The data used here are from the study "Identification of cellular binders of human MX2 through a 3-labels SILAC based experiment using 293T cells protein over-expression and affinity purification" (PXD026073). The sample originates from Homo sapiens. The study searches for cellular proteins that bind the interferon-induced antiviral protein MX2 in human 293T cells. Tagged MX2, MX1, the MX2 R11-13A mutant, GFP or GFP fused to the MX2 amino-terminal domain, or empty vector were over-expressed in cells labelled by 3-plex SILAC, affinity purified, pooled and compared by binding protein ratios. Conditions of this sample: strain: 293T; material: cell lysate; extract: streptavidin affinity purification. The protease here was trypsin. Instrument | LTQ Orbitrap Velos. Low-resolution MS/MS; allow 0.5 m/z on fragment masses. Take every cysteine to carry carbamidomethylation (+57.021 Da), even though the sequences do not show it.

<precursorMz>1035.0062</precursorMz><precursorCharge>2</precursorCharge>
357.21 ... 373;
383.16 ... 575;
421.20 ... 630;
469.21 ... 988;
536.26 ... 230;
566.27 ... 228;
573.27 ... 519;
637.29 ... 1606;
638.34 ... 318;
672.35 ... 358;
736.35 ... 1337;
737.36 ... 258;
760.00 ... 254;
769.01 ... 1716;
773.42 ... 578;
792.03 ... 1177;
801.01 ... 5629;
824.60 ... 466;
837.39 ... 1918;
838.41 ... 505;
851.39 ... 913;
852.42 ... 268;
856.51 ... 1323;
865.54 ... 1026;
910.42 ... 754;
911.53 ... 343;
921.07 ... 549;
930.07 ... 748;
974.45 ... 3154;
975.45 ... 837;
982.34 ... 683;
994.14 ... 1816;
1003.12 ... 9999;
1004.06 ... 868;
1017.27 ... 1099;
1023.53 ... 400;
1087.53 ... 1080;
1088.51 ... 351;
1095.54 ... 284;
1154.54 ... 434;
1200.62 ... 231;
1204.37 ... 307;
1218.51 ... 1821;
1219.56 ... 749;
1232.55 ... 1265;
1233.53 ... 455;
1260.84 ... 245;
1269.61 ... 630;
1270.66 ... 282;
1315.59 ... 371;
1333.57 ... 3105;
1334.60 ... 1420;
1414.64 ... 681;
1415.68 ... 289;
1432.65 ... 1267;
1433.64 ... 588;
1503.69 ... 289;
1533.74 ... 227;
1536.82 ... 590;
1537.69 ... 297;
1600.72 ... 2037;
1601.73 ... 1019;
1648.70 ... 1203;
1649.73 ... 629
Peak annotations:
421.20 → y(3)+ +M(+15.99)VR
536.26 → y(4)+ +D
837.39 → y(7)+ +TVT
974.45 → y(8)+ +H
1087.53 → y(9)+ +L
1218.51 → y(10)+ +M
1333.57 → y(11)+ +D
1503.69 → y(13)+ +AV
1600.72 → y(14)+ +P
801.01 → y(14)++
865.54 → y(15)++ +E
930.07 → y(16)++ +E
469.21 → b(4)+
566.27 → b(5)+ +P
851.39 → b(8)+ +AVD
982.34 → b(9)+ +M
1095.54 → b(10)+ +L
1232.55 → b(11)+ +H
1533.74 → b(14)+ +TVT
1648.70 → b(15)+ +D
1200.62 → y(10)-H2O+
792.03 → y(14)-H2O++
856.51 → y(15)-H2O++
637.29 → y(5)+ or b(6)+
736.35 → y(6)+ or b(7)+
1432.65 → y(12)+ or b(13)+
838.41 → y(7)+ isotope
852.42 → b(8)+ isotope
975.45 → y(8)+ isotope
1088.51 → y(9)+ isotope
1219.56 → y(10)+ isotope
1233.53 → b(11)+ isotope
1334.60 → y(11)+ isotope
1601.73 → y(14)+ isotope
1649.73 → b(15)+ isotope
Top hit: (+26.02)-ALEEPAVDMLHTVTDM(+15.99)VR, probability 0.90
Modifications: an acetaldehyde adduct on the N-terminus and oxidation on M16; Theoretical neutral mass: 2067.9969 Da; Precursor mass error: +0.5 ppm; Share of listed intensity explained: 61%; Bond coverage: 11 of 17; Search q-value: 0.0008; Protein match: Interferon-induced GTP-binding protein Mx1 (MX1, P20591); Position in protein: 464-481; Precursor neutral mass: 2067.998 Da; Residues whose order the peaks leave open: A1-L2, A6-V7, T12-T14, M16-R18